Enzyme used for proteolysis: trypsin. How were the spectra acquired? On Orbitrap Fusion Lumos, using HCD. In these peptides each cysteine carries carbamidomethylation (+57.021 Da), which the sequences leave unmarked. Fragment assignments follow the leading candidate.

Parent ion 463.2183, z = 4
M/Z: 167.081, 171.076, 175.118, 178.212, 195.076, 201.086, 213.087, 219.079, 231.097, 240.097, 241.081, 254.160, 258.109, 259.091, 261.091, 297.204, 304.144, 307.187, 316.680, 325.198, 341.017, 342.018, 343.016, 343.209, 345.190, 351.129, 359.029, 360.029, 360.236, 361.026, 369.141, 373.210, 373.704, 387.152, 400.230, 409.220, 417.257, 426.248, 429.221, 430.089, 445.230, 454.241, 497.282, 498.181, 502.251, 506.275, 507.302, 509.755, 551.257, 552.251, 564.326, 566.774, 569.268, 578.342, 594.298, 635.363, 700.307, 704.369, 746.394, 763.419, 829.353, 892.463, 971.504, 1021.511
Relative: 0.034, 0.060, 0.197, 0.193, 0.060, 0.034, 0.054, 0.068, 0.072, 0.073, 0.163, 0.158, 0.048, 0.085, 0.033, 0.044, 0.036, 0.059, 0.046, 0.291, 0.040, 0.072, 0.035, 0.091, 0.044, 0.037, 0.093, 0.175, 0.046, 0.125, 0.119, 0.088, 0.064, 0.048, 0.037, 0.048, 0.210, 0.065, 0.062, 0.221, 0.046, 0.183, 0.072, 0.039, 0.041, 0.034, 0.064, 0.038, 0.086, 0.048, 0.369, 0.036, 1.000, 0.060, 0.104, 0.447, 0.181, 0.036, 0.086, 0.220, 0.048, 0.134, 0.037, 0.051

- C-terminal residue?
  R (arginine).

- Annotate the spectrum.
  175.12: y(1) +R
417.26: y(2) +K[+114.0429]
564.33: y(3) +F
635.36: y(4) +A
763.42: y(5) +Q
892.46: y(6) +E
1021.51: y(7) +E
254.16: b(2) +RP
325.20: b(3) +A
454.24: b(4) +E
569.27: b(5) +D
700.31: b(6) +M
829.35: b(7) +E
400.23: y(2)-17
746.39: y(5)-17
373.70: y(5)-17^2
502.25: y(7)-18^2
566.77: y(8)-18^2
307.19: b(3)-18
551.26: b(5)-18
297.20: a(3)
426.25: a(4)
201.09: AE internal
231.10: EE-28 internal
240.10: EQ-18 internal
241.08: EE-18 internal
258.11: EQ internal
259.09: EE internal
261.09: ME internal
369.14: EEQ-18 internal
387.15: EEQ internal

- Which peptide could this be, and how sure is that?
  RPAEDMEEEQAFK[+114.0429]R
Assignment confidence: 99%
Other candidates: none found

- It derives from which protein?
  Heterogeneous nuclear ribonucleoprotein K (HNRNPK, P61978), residues 22 to 35.

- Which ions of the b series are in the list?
  b2, b3, b4, b5, b6 and b7.